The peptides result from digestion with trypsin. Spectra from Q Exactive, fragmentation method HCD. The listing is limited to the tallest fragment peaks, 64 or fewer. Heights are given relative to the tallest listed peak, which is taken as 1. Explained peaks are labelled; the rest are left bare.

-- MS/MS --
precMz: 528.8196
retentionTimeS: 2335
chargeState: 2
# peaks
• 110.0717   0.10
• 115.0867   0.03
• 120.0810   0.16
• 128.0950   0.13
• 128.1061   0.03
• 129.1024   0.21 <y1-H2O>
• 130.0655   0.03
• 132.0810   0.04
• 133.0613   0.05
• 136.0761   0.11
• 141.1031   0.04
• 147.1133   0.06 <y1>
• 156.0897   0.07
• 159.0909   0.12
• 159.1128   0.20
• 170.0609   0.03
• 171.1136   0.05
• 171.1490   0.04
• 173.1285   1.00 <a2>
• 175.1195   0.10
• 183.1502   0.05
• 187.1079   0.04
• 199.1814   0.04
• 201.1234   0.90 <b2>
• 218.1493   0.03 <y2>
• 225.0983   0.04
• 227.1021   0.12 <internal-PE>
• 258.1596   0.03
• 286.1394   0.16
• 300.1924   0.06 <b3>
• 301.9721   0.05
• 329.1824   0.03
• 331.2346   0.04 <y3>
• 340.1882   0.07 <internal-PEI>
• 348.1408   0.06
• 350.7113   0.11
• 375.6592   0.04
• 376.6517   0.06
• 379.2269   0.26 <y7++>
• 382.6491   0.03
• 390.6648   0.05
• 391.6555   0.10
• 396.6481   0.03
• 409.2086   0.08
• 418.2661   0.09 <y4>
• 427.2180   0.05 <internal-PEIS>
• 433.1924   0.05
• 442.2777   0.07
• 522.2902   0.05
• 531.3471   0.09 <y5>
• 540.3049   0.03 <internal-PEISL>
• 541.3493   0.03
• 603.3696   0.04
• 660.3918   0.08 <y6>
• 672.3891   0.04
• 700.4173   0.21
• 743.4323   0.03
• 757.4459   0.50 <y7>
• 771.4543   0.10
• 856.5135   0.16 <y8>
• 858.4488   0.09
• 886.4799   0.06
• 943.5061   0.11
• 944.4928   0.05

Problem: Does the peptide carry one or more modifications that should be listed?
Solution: Nope.

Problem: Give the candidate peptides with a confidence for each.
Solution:
1. TVVPEISLAK [99%]